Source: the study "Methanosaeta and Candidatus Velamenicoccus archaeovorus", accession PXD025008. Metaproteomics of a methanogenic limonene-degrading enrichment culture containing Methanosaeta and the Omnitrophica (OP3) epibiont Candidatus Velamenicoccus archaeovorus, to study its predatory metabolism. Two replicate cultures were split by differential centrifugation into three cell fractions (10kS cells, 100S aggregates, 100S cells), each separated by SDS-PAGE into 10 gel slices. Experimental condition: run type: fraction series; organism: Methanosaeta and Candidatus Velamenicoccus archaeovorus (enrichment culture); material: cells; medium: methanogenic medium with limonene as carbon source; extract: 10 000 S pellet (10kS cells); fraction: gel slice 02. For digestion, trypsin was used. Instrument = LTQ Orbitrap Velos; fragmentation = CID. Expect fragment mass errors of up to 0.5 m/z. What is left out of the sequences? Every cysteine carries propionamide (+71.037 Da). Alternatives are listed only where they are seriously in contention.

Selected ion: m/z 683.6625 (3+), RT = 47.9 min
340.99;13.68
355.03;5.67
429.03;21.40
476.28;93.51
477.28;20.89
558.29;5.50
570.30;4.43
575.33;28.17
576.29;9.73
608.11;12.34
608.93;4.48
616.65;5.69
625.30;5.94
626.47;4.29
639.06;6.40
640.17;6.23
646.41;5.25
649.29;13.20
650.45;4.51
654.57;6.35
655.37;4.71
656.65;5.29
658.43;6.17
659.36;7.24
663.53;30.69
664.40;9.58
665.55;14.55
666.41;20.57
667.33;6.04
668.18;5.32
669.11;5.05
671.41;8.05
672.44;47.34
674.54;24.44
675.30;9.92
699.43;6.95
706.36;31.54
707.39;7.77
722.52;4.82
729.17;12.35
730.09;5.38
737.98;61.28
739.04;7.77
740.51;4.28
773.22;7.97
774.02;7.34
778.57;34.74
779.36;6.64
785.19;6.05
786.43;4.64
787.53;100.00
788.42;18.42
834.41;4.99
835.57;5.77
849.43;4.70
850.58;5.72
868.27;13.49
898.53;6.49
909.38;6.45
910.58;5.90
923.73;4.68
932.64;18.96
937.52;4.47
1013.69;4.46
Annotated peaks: 429.03 is b4 | 476.28 is y4 | 477.28 is y4 isotope | 575.33 is y5 | 608.11 is b11²⁺ | 663.53 is b12-H2O²⁺ | 672.44 is b12²⁺ | 706.36 is y6 | 707.39 is y6 isotope | 737.98 is b13²⁺ | 778.57 is b14-H2O²⁺ | 787.53 is b14²⁺ | 834.41 is y7 | 868.27 is y15²⁺ | 898.53 is b8 | 909.38 is b16²⁺ | 932.64 is y16²⁺
Matches:
1) NAENEKVLDDSQMVPFGR | 99%
Formula: C86H137N25O31S
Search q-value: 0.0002
Observed mass: 2047.966 Da